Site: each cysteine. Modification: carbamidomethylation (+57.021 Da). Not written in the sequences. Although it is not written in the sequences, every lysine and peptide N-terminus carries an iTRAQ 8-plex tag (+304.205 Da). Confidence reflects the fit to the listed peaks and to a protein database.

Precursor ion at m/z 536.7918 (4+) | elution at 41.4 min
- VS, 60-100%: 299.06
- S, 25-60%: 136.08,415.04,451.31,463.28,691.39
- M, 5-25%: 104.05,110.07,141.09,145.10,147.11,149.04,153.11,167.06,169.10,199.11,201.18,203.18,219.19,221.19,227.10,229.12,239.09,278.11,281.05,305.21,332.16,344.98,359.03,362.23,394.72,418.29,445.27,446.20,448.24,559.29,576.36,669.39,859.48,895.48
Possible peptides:
1. GTIDPAYNIPEMSK - very strong
Elemental formula: C81[13C]14H154N22[15N]2O29S
Monoisotopic mass: 2143.1445 Da
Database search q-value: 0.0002
Measured neutral mass: 2143.138 Da
Peak identities:
Imm-M 104.05
Imm-Y 136.08
int. PAY 332.16
b1 362.23
b2-H2O 445.27
int. PAYN 446.20
y5++ 448.24
y1 451.31
b2 463.28
int. PAYNI 559.29
b3 576.36
y3 669.39
b4 691.39
b6 859.48
y5 895.48

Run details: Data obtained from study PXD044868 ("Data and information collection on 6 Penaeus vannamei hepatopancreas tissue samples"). Derived from Penaeus vannamei. Sample conditions: material: hepatopancreas; treatment: white spot syndrome virus infection; time: 12 h post infection. The peptides come from proteins digested with trypsin. MS instrument: Q Exactive HF.